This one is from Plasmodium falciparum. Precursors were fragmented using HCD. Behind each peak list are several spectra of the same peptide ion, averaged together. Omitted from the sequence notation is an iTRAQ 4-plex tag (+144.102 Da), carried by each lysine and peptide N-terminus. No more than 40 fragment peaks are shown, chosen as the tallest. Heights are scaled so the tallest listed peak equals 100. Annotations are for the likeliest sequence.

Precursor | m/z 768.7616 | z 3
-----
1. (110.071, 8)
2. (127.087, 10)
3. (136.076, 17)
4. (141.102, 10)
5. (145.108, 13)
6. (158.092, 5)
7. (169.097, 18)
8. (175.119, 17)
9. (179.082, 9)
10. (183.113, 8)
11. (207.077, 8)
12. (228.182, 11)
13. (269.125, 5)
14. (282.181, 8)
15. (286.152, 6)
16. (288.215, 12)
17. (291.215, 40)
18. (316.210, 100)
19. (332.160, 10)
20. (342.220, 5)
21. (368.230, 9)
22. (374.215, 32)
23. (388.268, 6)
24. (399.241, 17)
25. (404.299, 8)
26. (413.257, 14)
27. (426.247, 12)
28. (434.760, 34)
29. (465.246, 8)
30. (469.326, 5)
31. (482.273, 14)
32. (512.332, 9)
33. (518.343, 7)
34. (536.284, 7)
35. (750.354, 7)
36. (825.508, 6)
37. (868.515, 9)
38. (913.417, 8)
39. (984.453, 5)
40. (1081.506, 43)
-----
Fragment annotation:
175.119 → y1
374.215 → y3
750.354 → y6
913.417 → y7
984.453 → y8
1081.506 → y9
512.332 → b7(2+)
158.092 → y1-17
286.152 → y2-17
332.160 → internal PAY
110.071 → H immonium
136.076 → Y immonium
145.108 → intact tag
Potential peptides:
1. KVTHAVVTVPAYFNDAQR	90%
Modified residues: only the fixed ones
Explained intensity: 31%
Backbone bonds with an ion: 7 of 17